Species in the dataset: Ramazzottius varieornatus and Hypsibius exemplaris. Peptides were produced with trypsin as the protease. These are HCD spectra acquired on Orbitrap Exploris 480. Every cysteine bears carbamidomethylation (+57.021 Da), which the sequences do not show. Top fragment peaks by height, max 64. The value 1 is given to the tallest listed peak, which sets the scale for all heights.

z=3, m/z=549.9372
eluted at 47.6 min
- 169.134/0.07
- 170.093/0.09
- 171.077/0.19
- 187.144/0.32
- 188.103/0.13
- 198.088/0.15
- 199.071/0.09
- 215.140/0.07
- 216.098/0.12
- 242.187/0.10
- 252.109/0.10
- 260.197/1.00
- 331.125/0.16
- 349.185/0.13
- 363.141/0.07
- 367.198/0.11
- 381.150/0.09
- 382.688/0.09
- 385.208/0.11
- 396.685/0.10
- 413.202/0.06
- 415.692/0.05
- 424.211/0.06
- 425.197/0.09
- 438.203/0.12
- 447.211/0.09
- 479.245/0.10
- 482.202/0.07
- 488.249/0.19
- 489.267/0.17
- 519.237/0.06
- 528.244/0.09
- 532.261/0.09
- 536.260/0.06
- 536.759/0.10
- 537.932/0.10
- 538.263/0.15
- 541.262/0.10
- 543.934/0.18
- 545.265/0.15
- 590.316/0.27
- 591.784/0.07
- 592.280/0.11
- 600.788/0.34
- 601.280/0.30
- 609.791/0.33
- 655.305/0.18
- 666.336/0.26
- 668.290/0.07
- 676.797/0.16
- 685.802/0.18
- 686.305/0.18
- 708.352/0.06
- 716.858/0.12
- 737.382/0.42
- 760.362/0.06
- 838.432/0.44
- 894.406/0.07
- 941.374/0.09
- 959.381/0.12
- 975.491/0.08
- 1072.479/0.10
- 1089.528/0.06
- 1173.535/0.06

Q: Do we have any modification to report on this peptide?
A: None to report.

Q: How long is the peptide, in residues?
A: The peptide is 15 residues long.

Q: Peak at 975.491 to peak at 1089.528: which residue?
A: The separation is 114.037, consistent with asparagine (N) at residue mass 114.043.

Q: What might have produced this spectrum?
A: QSTIENHTFTGGDLK (near certain, 99%)

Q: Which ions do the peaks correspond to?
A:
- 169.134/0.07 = unassigned
- 170.093/0.09 = unassigned
- 171.077/0.19 = unassigned
- 187.144/0.32 = internal TI-CO
- 188.103/0.13 = a2
- 198.088/0.15 = b2-H2O
- 199.071/0.09 = b2-NH3
- 215.140/0.07 = internal TI
- 216.098/0.12 = b2
- 242.187/0.10 = y2-H2O
- 252.109/0.10 = internal NH
- 260.197/1.00 = y2
- 331.125/0.16 = internal TGGD
- 349.185/0.13 = unassigned
- 363.141/0.07 = internal ENH-H2O
- 367.198/0.11 = unassigned
- 381.150/0.09 = internal ENH
- 382.688/0.09 = unassigned
- 385.208/0.11 = unassigned
- 396.685/0.10 = b7-H2O^2+
- 413.202/0.06 = b4-NH3
- 415.692/0.05 = unassigned
- 424.211/0.06 = unassigned
- 425.197/0.09 = unassigned
- 438.203/0.12 = unassigned
- 447.211/0.09 = b8-H2O^2+
- 479.245/0.10 = y9-H2O^2+
- 482.202/0.07 = internal ENHT
- 488.249/0.19 = y9^2+
- 489.267/0.17 = y5
- 519.237/0.06 = unassigned
- 528.244/0.09 = unassigned
- 532.261/0.09 = unassigned
- 536.260/0.06 = y10-H2O^2+
- 536.759/0.10 = y10-NH3^2+
- 537.932/0.10 = unassigned
- 538.263/0.15 = unassigned
- 541.262/0.10 = b5-H2O
- 543.934/0.18 = precursor-H2O^3+
- 545.265/0.15 = y10^2+
- 590.316/0.27 = y6
- 591.784/0.07 = unassigned
- 592.280/0.11 = unassigned
- 600.788/0.34 = y11-H2O^2+
- 601.280/0.30 = y11-NH3^2+
- 609.791/0.33 = y11^2+
- 655.305/0.18 = b6-H2O
- 666.336/0.26 = y12^2+
- 668.290/0.07 = unassigned
- 676.797/0.16 = unassigned
- 685.802/0.18 = b13-H2O^2+
- 686.305/0.18 = b13-H2O^2+ M+1
- 708.352/0.06 = y13-NH3^2+
- 716.858/0.12 = y13^2+
- 737.382/0.42 = y7
- 760.362/0.06 = unassigned
- 838.432/0.44 = y8
- 894.406/0.07 = unassigned
- 941.374/0.09 = unassigned
- 959.381/0.12 = unassigned
- 975.491/0.08 = y9
- 1072.479/0.10 = unassigned
- 1089.528/0.06 = y10
- 1173.535/0.06 = unassigned